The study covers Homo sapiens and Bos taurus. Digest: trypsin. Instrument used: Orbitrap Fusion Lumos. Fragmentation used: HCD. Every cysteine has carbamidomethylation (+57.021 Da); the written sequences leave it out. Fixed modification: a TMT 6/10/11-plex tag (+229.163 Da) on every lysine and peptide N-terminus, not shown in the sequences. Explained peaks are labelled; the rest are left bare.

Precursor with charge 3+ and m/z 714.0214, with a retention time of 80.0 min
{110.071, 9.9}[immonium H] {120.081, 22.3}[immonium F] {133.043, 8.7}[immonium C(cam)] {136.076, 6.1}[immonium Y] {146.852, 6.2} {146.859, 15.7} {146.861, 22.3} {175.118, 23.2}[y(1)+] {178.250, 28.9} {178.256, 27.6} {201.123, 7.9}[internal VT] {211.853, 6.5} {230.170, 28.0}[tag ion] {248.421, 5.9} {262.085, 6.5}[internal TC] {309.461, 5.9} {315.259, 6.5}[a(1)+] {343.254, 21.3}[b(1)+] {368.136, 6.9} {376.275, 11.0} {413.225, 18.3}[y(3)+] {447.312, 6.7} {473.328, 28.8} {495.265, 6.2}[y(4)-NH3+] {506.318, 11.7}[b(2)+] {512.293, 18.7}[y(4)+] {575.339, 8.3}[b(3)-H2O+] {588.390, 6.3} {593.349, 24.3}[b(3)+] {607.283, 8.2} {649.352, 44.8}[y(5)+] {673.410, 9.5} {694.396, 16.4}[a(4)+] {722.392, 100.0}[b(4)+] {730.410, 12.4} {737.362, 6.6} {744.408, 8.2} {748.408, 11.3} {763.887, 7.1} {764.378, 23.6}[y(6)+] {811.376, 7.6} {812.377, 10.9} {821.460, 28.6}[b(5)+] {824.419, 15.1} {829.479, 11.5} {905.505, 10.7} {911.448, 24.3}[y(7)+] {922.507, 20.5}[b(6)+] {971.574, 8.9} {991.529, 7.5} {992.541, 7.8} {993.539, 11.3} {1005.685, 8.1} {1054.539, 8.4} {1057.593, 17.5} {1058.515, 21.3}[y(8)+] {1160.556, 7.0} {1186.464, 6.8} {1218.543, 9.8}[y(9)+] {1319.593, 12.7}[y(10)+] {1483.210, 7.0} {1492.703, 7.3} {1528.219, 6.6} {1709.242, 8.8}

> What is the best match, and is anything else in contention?
1) IYSEVTCFFDHVTHR: near certain